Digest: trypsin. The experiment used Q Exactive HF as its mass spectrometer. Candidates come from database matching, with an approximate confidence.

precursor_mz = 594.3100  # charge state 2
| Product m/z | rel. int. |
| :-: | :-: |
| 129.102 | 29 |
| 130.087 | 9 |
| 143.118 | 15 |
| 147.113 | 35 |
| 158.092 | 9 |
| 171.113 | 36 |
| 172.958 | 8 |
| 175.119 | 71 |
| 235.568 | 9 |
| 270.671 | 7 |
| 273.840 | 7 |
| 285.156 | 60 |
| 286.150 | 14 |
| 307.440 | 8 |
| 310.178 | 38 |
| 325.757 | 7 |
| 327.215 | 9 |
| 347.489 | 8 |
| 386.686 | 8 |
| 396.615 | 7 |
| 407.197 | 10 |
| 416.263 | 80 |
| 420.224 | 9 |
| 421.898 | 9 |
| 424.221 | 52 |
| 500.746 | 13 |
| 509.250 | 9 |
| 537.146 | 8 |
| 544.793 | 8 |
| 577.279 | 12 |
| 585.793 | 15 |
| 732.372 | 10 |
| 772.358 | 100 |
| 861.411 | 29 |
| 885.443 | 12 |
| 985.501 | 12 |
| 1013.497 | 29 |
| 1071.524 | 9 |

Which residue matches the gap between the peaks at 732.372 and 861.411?
The gap amounts to 129.039; the matching residue is glutamate (E) at residue mass 129.043.

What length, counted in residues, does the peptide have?
10 residues long.

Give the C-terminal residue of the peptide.
The residue is arginine (R).

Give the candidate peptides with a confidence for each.
VARENSDLQR (prob. 99%)

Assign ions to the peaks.
175.119 is y1 +R, 416.263 is y3 +LQ, 732.372 is y6 +NSD, 861.411 is y7 +E, 509.250 is y8(2+) +R, 171.113 is b2 +VA, 327.215 is b3 +R, 772.358 is b7, 386.686 is b7(2+), 885.443 is b8 +L, 1013.497 is b9 +Q, 158.092 is y1-17, 286.150 is y2-17, 500.746 is y8-17(2+), 1071.524 is y9-17, 143.118 is a2, 985.501 is a9, 585.793 is p-17(2+)

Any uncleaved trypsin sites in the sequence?
After R3; 1 in total.

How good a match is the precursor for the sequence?
Compared with the calculated m/z (594.3100), the error amounts to 0.0 ppm.

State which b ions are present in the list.
b2, b3, b7, b8 and b9.